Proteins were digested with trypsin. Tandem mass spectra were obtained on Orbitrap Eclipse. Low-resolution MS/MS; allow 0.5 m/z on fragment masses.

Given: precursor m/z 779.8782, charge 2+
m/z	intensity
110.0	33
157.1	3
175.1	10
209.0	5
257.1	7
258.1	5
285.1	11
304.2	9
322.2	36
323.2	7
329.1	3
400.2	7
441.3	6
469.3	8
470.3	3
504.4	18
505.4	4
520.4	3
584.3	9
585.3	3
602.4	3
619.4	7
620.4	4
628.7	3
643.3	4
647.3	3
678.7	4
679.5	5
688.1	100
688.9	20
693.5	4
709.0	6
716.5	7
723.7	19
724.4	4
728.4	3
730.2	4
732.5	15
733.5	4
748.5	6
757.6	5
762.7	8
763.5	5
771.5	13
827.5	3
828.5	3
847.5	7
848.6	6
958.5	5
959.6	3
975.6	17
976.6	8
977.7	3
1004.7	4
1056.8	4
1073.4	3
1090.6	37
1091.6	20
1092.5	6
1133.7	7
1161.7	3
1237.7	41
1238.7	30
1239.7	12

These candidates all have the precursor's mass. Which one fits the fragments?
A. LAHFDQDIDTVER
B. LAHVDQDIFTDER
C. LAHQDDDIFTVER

(A)

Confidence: 99%
Peak annotations: 110.0 immonium H; 175.1 y1; 304.2 y2 or b3-H2O; 322.2 b3; 441.3 a4; 469.3 b4; 470.3 b4 13C; 504.4 y4; 505.4 y4 13C; 584.3 b5; 585.3 b5 13C; 602.4 y5-NH3; 619.4 y5; 688.1 y11^2; 723.7 y12^2; 732.5 y6; 733.5 y6 13C; 827.5 b7; 847.5 y7; 958.5 y8-NH3; 959.6 y8-NH3 13C; 975.6 y8; 976.6 y8 13C; 1090.6 y9; 1091.6 y9 13C; 1237.7 y10; 1238.7 y10 13C